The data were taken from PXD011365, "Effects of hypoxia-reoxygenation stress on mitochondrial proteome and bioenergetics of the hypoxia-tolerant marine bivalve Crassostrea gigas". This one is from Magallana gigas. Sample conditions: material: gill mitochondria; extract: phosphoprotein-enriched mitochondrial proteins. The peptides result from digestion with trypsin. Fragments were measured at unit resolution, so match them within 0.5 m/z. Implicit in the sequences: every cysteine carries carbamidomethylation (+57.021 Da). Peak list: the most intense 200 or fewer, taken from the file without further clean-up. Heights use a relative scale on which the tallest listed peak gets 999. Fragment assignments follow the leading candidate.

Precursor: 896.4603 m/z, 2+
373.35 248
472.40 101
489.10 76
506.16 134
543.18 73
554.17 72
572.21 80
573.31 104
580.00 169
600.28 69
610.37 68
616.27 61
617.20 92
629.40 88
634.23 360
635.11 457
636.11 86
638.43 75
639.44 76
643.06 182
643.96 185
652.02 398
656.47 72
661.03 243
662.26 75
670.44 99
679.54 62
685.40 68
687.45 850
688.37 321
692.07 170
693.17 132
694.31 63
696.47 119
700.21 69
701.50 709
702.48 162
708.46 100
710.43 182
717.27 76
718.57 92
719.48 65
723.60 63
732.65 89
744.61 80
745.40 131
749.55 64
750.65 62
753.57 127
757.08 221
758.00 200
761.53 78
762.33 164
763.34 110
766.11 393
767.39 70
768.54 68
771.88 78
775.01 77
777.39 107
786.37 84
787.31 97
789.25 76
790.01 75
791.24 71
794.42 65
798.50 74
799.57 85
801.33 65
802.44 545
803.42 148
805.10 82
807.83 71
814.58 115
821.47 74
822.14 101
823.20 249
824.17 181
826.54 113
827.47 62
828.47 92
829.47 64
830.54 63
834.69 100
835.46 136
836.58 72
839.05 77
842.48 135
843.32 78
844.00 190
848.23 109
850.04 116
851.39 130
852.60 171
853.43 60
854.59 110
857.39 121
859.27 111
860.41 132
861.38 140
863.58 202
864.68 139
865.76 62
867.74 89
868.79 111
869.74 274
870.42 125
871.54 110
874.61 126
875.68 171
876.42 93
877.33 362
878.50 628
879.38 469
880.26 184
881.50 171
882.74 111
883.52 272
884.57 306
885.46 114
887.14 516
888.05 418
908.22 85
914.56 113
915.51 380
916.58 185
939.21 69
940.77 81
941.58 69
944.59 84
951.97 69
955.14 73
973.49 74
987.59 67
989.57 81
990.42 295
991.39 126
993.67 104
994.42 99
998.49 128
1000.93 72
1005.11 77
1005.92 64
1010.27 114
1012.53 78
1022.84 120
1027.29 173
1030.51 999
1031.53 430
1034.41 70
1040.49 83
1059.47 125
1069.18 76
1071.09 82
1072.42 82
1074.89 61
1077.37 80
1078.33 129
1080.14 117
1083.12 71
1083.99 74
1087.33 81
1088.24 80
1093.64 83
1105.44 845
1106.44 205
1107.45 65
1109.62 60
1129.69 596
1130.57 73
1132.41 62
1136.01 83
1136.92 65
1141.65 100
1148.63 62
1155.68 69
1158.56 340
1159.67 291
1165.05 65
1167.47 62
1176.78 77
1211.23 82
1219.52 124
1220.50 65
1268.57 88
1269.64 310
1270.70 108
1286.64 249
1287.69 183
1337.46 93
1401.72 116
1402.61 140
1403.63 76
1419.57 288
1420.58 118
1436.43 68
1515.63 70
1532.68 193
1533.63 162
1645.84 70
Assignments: 373.35 y3 +ILK, 472.40 y4 +V, 573.31 y5 +T, 687.45 y6 +N, 802.44 y7 +D, 915.51 y8 +I, 1030.51 y9 +D, 1158.56 y10 +K, 580.00 y10^2, 1286.64 y11 +Q, 643.96 y11^2, 1401.72 y12 +D, 701.50 y12^2, 766.11 y13^2 +E, 506.16 b4, 634.23 b5 +Q, 762.33 b6 +K, 877.33 b7 +D, 990.42 b8 +I, 1105.44 b9 +D, 1219.52 b10 +N, 1419.57 b12 +TV, 1532.68 b13 +I, 1645.84 b14 +L, 1012.53 y9-H2O, 1141.65 y10-NH3, 1269.64 y11-NH3, 489.10 b4-NH3, 616.27 b5-H2O, 617.20 b5-NH3, 973.49 b8-NH3, 1402.61 b12-NH3, 1515.63 b13-NH3, 887.14 parent-H2O^2, 688.37 y6 M+1, 803.42 y7 M+1, 916.58 y8 M+1, 991.39 b8 M+1, 1031.53 y9 M+1, 1106.44 b9 M+1, 1159.67 y10 M+1, 1220.50 b10 M+1, 1270.70 y11-NH3 M+1, 1287.69 y11 M+1, 1403.63 b12-NH3 M+1, 1420.58 b12 M+1, 1533.63 b13 M+1
Potential peptides:
* FNEDQKDIDNTVILK (0.99)
Mods: none
Chemical formula: C78H126N20O28
Precursor mass error: +0.6 ppm
Intensity explained: 40%
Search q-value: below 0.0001
From protein: Sushi, von Willebrand factor type A, EGF and pentraxin domain-containing protein 1 (A0A8W8JQB4)
Organism: Magallana gigas
Measured neutral mass: 1790.906 Da